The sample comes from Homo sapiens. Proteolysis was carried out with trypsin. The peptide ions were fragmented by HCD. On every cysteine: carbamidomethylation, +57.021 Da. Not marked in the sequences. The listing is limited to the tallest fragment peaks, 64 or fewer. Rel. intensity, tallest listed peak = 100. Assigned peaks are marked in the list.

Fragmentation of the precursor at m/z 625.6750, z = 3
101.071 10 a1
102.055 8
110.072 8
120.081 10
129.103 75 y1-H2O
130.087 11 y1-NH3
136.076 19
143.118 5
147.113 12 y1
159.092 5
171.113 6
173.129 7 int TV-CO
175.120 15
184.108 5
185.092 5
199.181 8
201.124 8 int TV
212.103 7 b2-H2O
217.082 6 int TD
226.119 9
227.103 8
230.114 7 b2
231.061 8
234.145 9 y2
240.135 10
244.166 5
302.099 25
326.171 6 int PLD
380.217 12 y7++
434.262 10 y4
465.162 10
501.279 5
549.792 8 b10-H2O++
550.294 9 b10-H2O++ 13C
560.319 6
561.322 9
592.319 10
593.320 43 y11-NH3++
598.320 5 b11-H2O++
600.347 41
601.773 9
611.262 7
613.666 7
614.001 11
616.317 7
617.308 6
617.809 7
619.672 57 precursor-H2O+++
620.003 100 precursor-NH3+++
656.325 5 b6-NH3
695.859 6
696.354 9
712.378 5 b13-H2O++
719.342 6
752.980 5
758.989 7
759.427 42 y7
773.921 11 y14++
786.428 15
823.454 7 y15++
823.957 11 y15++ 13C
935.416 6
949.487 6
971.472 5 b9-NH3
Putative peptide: QTVTKDVTDKPLDLSSK
P(correct): 0.90
Chemical formula: C80H139N21O30
Source protein: BCL-6 corepressor (BCOR, Q6W2J9)
Position in protein: 430-446
Organism: Homo sapiens
Measured neutral mass: 1874.003 Da
Stretches of unproven order: Q1-T2, T4-K10, P11-D13, L14-S15